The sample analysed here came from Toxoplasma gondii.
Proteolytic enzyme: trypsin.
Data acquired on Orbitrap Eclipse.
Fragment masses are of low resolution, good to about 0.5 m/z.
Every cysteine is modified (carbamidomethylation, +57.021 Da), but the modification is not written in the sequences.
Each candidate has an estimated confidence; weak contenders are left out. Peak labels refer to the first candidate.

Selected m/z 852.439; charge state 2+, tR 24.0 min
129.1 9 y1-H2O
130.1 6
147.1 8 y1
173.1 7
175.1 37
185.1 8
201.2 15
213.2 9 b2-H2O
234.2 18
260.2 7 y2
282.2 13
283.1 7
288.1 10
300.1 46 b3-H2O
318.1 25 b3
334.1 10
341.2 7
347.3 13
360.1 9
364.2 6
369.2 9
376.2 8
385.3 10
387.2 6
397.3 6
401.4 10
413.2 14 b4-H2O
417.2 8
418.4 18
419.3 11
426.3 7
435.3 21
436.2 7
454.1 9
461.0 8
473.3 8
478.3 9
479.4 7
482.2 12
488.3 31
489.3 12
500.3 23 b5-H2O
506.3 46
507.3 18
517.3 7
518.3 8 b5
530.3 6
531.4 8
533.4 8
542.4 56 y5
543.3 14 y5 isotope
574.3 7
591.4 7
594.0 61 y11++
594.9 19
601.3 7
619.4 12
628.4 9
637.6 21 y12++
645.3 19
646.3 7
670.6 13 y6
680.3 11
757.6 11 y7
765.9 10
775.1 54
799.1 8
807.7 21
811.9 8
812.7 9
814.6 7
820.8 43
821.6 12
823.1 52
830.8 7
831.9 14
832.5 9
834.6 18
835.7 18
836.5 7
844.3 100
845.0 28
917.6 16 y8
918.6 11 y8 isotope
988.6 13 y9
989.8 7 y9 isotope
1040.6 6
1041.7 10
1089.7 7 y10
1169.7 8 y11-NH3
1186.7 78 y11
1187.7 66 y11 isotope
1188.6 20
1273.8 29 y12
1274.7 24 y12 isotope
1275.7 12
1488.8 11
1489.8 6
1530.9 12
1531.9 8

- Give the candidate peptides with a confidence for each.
    ETSLSPTACSKPANLK 99%

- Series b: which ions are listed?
  b3 and b5.